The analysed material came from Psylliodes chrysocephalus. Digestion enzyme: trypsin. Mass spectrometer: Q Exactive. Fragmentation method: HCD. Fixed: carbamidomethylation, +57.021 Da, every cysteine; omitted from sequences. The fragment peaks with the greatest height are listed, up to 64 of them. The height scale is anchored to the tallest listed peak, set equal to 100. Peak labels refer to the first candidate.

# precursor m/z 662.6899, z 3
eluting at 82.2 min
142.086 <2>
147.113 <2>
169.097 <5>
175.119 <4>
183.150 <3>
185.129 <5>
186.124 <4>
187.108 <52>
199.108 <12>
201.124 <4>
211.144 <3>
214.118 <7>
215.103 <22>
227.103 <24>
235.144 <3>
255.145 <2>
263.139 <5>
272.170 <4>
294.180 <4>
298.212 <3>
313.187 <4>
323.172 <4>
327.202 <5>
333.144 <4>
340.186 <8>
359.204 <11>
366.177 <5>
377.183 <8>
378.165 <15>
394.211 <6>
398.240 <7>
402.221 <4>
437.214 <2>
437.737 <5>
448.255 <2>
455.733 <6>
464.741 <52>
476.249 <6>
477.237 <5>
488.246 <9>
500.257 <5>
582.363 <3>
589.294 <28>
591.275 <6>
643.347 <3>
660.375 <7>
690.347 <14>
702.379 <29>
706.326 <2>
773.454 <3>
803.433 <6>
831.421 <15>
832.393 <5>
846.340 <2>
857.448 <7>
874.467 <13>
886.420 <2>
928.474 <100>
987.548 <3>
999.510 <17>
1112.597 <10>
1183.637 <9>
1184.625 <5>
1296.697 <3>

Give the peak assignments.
[(175.12, "y1 +R"), (272.17, "y2 +P"), (359.20, "y3 +S"), (488.25, "y4 +E"), (589.29, "y5 +T"), (702.38, "y6 +I"), (831.42, "y7 +E"), (928.47, "y8 +P"), (464.74, "y8 2+"), (999.51, "y9 +A"), (500.26, "y9 2+"), (1112.60, "y10 +L"), (1183.64, "y11 +A"), (215.10, "b2 +DV"), (378.17, "b3 +Y"), (477.24, "b4 +V"), (591.28, "b5 +N"), (690.35, "b6 +V"), (803.43, "b7 +L"), (874.47, "b8 +A"), (987.55, "b9 +L"), (255.15, "y2-NH3"), (455.73, "y8-H2O 2+"), (857.45, "b8-NH3"), (187.11, "a2"), (169.10, "int. AP"), (185.13, "int. LA"), (186.12, "int. VN-CO"), (199.11, "int. PE-CO"), (214.12, "int. VN"), (227.10, "int. PE"), (235.14, "int. VY-CO"), (263.14, "int. VY"), (298.21, "int. LAL"), (313.19, "int. VNV"), (327.20, "int. NVL"), (340.19, "int. PEI"), (377.18, "int. YVN"), (398.24, "int. NVLA"), (476.25, "int. VYVN")]

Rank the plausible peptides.
DVYVNVLALAPEITESPR [0.99]

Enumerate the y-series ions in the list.
y1, y2, y3, y4, y5, y6, y7, y8, y9, y10 and y11.